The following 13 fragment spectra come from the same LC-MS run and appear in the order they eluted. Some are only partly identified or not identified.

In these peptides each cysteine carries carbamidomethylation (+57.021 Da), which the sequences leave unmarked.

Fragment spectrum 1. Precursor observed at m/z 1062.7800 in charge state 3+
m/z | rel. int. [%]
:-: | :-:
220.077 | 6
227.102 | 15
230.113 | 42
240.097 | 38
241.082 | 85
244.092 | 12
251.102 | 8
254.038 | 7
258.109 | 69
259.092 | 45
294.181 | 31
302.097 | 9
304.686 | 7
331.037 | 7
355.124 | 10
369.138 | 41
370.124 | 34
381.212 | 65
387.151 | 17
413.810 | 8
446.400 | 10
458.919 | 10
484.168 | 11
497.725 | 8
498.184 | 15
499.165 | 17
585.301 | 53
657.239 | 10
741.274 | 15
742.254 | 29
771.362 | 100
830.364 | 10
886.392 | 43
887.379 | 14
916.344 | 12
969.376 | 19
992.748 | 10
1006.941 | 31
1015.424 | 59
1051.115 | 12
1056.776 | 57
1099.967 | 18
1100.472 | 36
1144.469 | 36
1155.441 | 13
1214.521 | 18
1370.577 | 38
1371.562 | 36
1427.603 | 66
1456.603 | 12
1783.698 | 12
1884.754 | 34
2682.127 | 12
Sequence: QEEEQDLDGEKGPSSEGPEEEDGEGFSFK via the M+1 peak
Est. probability: 90%
Labelled peaks:
294.181: y2
381.212: y3
585.301: y5
771.362: y7
886.392: y8
1015.424: y9
1144.469: y10
1370.577: y12
1427.603: y13
1884.754: y18
1006.941: y19++
1099.967: y21++
258.109: b2
387.151: b3
240.097: b2-H2O
241.082: b2-NH3
369.138: b3-H2O
370.124: b3-NH3
498.184: b4-H2O
499.165: b4-NH3
741.274: b6-H2O
742.254: b6-NH3
969.376: b8-H2O
1155.441: b10-H2O
230.113: a2
1056.776: p-NH3+++
227.102: internal-PE
244.092: internal-QD
259.092: internal-EE
302.097: internal-DGE
1100.472: y21++ M+1

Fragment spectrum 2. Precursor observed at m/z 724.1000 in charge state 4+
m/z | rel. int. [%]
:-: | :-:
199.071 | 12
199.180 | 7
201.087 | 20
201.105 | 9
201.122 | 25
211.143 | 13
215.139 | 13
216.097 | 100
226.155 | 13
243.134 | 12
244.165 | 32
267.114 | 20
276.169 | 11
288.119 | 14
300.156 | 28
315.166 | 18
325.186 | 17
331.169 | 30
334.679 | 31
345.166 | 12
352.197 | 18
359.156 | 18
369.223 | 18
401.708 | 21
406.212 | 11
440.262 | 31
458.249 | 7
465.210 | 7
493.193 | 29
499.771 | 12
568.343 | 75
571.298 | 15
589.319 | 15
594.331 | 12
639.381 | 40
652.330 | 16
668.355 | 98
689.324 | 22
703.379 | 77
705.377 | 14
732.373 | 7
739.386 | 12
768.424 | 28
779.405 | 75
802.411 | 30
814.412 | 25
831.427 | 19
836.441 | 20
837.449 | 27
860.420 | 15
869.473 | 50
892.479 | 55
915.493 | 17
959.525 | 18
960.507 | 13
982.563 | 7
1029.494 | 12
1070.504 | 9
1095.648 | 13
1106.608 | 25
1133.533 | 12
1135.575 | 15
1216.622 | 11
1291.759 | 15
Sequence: SQVAELN(deam)DDDKDDEIVFKQPISCVK
Est. probability: 90%
Labelled peaks:
406.212: y3
703.379: y6
352.197: y6++
831.427: y7
959.525: y8
1106.608: y9
440.262: y11+++
1133.533: y19++
860.420: y22+++
216.097: b2
315.166: b3
814.412: y7-NH3
594.331: y10-H2O++
199.071: b2-NH3
300.156: internal-VAE
359.156: internal-DDK

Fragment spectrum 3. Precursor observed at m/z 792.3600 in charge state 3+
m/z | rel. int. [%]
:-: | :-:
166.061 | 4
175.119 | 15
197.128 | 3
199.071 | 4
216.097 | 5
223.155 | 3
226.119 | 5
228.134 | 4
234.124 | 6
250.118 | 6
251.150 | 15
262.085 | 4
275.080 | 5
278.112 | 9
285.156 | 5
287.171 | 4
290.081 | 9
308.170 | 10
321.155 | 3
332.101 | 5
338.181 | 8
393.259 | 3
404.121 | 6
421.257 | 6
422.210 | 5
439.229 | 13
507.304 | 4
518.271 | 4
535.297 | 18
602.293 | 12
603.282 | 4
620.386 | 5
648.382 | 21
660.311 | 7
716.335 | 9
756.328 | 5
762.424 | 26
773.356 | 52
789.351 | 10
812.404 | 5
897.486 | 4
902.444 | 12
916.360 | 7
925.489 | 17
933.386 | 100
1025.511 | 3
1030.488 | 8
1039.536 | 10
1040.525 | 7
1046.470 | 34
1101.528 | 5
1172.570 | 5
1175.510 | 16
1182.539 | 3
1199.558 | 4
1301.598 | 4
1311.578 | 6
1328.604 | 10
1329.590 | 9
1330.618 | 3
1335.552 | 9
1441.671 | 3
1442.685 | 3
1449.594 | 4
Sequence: LHGLNINYNCEICGNYTYR via the M+1 peak
Est. probability: 90%
Labelled peaks:
175.119: y1
338.181: y2
439.229: y3
602.293: y4
716.335: y5
773.356: y6
933.386: y7
1046.470: y8
1175.510: y9
1335.552: y10
1449.594: y11
251.150: b2
308.170: b3
421.257: b4
535.297: b5
648.382: b6
762.424: b7
925.489: b8
1039.536: b9
1199.558: b10
1328.604: b11
321.155: y2-NH3
756.328: y6-NH3
916.360: y7-NH3
518.271: b5-NH3
1182.539: b10-NH3
1311.578: b11-NH3
223.155: a2
393.259: a4
507.304: a5
620.386: a6
228.134: internal-LN
250.118: internal-NY-CO
262.085: internal-CE-CO
275.080: internal-NC
278.112: internal-NY
285.156: internal-GLN
290.081: internal-CE
332.101: internal-CGN
404.121: internal-NCE

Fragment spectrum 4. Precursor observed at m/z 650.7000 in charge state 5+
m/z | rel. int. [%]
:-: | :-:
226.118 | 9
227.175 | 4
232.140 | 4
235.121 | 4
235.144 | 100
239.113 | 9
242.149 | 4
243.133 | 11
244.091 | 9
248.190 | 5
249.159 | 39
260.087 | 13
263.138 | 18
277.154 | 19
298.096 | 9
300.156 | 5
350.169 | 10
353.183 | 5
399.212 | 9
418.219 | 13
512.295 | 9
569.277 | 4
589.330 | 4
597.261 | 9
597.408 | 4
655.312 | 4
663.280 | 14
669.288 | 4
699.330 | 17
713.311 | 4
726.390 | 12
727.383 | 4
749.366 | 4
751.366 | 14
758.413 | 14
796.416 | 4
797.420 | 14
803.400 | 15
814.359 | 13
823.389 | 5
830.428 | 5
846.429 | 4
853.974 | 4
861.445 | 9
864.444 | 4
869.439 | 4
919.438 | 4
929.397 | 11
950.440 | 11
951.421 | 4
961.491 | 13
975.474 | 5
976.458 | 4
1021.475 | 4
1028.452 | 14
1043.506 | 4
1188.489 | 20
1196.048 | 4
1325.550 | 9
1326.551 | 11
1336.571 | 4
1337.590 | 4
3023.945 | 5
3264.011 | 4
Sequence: YVSGDVTHPQ(deam)AGAEDALIVHCVDDSGHWGR
Est. probability: 80%
Close rivals: YVSGDVTHPQAGAEDALIVHCVDDSGHWGR via the M+1 peak 10%
Labelled peaks, assuming the first:
232.140: y2
418.219: y3
699.330: y6
814.359: y7
929.397: y8
1028.452: y9
1188.489: y10
1325.550: y11
663.280: y11++
1196.048: y22++
263.138: b2
350.169: b3
235.144: a2
260.087: internal-SGD
300.156: internal-DAL
1326.551: y11 M+1

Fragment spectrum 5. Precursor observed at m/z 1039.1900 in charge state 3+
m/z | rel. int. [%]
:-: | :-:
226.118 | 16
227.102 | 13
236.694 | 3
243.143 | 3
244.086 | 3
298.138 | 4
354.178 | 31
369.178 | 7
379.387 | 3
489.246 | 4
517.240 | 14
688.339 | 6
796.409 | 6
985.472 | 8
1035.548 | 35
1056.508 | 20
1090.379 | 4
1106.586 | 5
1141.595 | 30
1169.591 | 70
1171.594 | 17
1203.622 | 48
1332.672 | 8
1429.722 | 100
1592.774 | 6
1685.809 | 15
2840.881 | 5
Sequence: SFREPAPAEALPQQYPEPAPAALCGPPPR via the M+1 peak
Est. probability: 90%
Labelled peaks:
796.409: y7
1035.548: y10
1106.586: y11
1203.622: y12
1332.672: y13
1429.722: y14
1592.774: y15
688.339: b6
985.472: b9
1056.508: b10
1169.591: b11
1685.809: b15
1141.595: a11
226.118: internal-PQ
227.102: internal-EP
298.138: internal-EPA
354.178: internal-PQQ
369.178: internal-APAE
517.240: internal-PQQY

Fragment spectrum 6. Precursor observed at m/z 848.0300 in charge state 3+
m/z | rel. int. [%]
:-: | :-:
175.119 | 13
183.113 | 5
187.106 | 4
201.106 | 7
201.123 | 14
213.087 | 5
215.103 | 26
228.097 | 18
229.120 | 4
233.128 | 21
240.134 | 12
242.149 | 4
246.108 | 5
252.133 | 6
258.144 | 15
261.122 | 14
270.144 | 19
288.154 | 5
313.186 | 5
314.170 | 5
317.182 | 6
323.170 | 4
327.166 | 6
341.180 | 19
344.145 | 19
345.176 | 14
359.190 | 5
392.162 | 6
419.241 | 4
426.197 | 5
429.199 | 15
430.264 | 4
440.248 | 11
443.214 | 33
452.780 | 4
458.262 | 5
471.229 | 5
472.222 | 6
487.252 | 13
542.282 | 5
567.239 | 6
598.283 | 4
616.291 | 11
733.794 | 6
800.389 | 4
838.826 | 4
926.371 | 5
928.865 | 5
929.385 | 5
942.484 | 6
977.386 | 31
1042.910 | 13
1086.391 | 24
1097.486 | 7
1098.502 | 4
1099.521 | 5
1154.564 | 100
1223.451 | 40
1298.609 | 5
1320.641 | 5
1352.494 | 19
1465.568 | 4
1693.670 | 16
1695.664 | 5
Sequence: LSSAVMPYPMLEHCNNMCTMR
Est. probability: 99%
Labelled peaks:
175.119: y1
567.239: y4
926.371: y7
1086.391: y8
1223.451: y9
1352.494: y10
1465.568: y11
1693.670: y13
928.865: y14++
977.386: y15++
1042.910: y16++
201.123: b2
288.154: b3
359.190: b4
458.262: b5
838.826: y13-NH3++
183.113: b2-H2O
270.144: b3-H2O
341.180: b4-H2O
440.248: b5-H2O
430.264: a5
228.097: internal-SSA-H2O
240.134: internal-SAV-H2O
246.108: internal-SSA
258.144: internal-SAV
345.176: internal-SSAV
392.162: internal-MPY
471.229: internal-PMLE

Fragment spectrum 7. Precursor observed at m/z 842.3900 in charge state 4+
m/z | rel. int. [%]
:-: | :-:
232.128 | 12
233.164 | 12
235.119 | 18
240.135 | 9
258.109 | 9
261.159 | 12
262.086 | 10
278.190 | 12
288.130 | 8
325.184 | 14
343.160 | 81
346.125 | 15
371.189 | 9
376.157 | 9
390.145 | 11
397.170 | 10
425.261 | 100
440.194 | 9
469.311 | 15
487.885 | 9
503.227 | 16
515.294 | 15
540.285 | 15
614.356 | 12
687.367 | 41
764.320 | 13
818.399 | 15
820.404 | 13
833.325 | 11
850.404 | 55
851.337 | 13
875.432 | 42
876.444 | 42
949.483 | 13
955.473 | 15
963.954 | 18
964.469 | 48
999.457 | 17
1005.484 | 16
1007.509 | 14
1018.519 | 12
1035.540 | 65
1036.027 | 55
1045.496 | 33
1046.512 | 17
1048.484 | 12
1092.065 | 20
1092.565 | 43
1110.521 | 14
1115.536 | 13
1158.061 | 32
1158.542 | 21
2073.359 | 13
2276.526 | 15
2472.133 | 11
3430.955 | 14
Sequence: WTCTQSSISPQ(deam)YNICEQMVQIRDDHIR
Est. probability: 45%
Close rivals: WTCTQSSISPQYNICEQMVQIRDDHIR via the M+1 peak 40%
Labelled peaks, assuming the first:
425.261: y3
540.285: y4
850.404: y13++
963.954: y15++
1045.496: y16++
1158.542: y18++
288.130: b2
851.337: b7
1035.540: y8-NH3
833.325: b7-H2O
390.145: internal-CTQ

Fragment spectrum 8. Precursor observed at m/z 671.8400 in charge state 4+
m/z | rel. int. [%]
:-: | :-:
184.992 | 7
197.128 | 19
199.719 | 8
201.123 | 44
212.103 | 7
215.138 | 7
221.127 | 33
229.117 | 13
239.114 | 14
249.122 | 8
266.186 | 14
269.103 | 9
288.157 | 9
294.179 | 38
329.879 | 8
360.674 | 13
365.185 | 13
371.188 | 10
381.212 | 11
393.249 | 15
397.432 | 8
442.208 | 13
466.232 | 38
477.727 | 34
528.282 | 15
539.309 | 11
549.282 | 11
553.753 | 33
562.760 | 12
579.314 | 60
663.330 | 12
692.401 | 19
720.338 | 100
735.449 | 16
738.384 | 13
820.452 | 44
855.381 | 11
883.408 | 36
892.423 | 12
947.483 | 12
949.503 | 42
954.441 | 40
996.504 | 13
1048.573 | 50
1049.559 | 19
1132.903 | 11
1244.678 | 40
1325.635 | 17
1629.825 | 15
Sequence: THSHSAVYATSLSPPVVEQIITSMK via the M+1 peak
Est. probability: 90%
Labelled peaks:
365.185: y3
466.232: y4
579.314: y5
692.401: y6
820.452: y7
949.503: y8
1048.573: y9
1244.678: y11
239.114: b2
720.338: b7
360.674: b7++
883.408: b8
442.208: b8++
954.441: b9
477.727: b9++
996.504: b19++
562.760: b11-H2O++
197.128: internal-PV
201.123: internal-SL
215.138: internal-IT
229.117: internal-VE
288.157: internal-SLS
294.179: internal-PPV
381.212: internal-SPPV
393.249: internal-PPVV

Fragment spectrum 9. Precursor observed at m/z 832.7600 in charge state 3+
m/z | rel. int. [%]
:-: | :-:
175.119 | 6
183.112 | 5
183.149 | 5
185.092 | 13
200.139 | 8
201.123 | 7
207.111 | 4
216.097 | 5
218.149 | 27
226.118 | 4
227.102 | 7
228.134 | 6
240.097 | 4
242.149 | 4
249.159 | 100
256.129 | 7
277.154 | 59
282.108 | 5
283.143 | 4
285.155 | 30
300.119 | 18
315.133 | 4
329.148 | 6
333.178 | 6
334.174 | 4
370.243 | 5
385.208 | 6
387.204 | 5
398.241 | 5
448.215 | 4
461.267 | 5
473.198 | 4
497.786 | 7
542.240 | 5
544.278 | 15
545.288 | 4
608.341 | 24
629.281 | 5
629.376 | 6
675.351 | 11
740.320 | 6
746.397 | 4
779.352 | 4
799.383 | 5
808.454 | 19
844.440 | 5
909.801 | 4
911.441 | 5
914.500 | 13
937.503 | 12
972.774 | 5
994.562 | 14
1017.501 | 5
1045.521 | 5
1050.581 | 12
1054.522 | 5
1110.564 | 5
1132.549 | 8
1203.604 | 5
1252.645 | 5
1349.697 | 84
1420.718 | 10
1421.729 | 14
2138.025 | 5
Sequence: LYIGNLSENAAPSDLESIFKDAK via the M+1 peak
Est. probability: 80%
Close rivals: LYIGN(deam)LSENAAPSDLESIFKDAK 5%
Labelled peaks, assuming the first:
218.149: y2
333.178: y3
461.267: y4
608.341: y5
808.454: y7
937.503: y8
1050.581: y9
1252.645: y11
1349.697: y12
675.351: y12++
1420.718: y13
746.397: y14++
911.441: y17++
277.154: b2
200.139: y2-H2O
201.123: y2-NH3
544.278: b5-NH3
249.159: a2
185.092: internal-PS
228.134: internal-NL
256.129: internal-APS
282.108: internal-PSD-H2O
285.155: internal-IGN
300.119: internal-PSD
334.174: internal-YIG
398.241: internal-IGNL
629.281: internal-PSDLES
1421.729: y13 M+1

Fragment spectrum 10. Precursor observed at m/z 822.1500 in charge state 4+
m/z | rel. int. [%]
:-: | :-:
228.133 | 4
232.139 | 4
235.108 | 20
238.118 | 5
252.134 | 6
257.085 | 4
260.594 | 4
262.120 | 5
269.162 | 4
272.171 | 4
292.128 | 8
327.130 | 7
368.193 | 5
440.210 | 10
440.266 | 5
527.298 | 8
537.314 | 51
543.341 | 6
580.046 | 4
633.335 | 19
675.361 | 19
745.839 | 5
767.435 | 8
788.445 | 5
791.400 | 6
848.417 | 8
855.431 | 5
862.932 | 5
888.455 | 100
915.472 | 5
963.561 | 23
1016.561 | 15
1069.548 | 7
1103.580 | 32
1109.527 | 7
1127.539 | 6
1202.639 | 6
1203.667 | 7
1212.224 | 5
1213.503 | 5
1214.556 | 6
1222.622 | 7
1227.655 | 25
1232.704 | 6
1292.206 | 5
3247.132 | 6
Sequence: AYGETSPHTFQ(deam)LDLFFNNVSKPSAPVFDR
Est. probability: 55%
Close rivals: AYGETSPHTFQLDLFFNN(deam)VSKPSAPVFDR 10%; AYGETSPHTFQLDLFFN(deam)NVSKPSAPVFDR 10%; AYGETSPHTFQLDLFFNNVSKPSAPVFDR via the M+1 peak 10%
Labelled peaks, assuming the first:
633.335: y5
791.400: y7
888.455: y8
1016.561: y9
1103.580: y10
1202.639: y11
862.932: y15++
235.108: b2
292.128: b3
262.120: internal-FN

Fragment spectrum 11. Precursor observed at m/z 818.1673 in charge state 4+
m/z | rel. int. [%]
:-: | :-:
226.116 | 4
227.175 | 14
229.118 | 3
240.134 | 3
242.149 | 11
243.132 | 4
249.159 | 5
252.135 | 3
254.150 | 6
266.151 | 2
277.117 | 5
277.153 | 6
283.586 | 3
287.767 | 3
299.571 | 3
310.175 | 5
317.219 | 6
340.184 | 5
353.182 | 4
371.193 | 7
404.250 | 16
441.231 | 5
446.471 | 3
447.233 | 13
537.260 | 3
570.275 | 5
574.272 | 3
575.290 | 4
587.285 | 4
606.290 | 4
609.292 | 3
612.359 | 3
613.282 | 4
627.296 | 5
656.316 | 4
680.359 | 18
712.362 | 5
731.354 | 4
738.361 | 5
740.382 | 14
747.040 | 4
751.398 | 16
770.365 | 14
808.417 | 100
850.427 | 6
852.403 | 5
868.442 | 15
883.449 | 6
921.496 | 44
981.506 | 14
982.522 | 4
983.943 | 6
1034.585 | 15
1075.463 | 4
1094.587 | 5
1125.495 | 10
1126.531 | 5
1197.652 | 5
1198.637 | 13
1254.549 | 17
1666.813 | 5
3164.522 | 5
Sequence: TTKNEEENEKEKELQLEYLLGAFESLGK
Est. probability: 90%
Labelled peaks:
317.219: y3
404.250: y4
680.359: y6
751.398: y7
808.417: y8
921.496: y9
1034.585: y10
1197.652: y11
574.272: b5
1075.463: b9
227.175: internal-LL
242.149: internal-LQ
243.132: internal-EL
249.159: internal-YL-CO
277.117: internal-FE
277.153: internal-YL
353.182: internal-ELQ-H2O
371.193: internal-ELQ

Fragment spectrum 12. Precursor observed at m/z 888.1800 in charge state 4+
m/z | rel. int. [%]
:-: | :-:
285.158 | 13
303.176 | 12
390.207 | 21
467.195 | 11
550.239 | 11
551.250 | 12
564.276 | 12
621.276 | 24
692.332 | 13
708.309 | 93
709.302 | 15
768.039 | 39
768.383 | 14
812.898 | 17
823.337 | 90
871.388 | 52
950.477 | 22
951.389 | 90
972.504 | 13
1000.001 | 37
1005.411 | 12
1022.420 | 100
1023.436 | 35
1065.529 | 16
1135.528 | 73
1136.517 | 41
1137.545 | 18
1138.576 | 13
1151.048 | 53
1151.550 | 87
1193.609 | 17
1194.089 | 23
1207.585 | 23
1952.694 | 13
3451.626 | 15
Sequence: GGEDLRQDQRVEQLFQVMNGILAQDSACSQR via the M+1 peak
Est. probability: 90%
Labelled peaks:
303.176: y2
390.207: y3
550.239: y4
621.276: y5
708.309: y6
823.337: y7
951.389: y8
1022.420: y9
1135.528: y10
871.388: b8
692.332: b12++
812.898: b14++
950.477: b16++
1000.001: b17++
1065.529: b18++
1151.048: b20++
1207.585: b21++
467.195: y8-H2O++
1005.411: y9-NH3
1137.545: b10-H2O
1151.550: b20++ M+1

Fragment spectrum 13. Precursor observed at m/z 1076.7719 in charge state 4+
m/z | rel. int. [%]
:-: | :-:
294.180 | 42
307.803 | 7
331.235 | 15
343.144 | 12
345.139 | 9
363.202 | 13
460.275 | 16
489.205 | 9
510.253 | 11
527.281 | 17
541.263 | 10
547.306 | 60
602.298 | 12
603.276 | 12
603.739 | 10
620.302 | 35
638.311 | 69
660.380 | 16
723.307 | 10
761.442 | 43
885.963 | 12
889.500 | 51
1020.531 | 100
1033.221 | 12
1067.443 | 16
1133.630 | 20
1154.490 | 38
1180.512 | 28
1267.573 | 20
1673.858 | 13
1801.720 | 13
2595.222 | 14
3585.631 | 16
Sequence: SAFSNLSTSQMLSPAQDSHTNTDLPPVSEQIMQTLSELAK
Est. probability: 90%
Labelled peaks:
331.235: y3
460.275: y4
547.306: y5
660.380: y6
761.442: y7
889.500: y8
1020.531: y9
1133.630: y10
1673.858: y15
885.963: y16++
620.302: b6
1267.573: b24++
489.205: b5-H2O
602.298: b6-H2O
603.276: b6-NH3
294.180: internal-PPV
345.139: internal-SEQ
510.253: internal-PPVSE
541.263: internal-PVSEQ
638.311: internal-PPVSEQ

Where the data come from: Source organism: Homo sapiens. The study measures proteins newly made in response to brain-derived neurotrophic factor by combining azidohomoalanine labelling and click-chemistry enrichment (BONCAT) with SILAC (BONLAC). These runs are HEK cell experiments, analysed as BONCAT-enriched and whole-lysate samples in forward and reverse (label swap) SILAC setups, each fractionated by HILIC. Experimental condition: material: cultured cells; fraction: HILIC fraction 14. The peptides come from proteins digested with trypsin. Peptides were fragmented with HCD.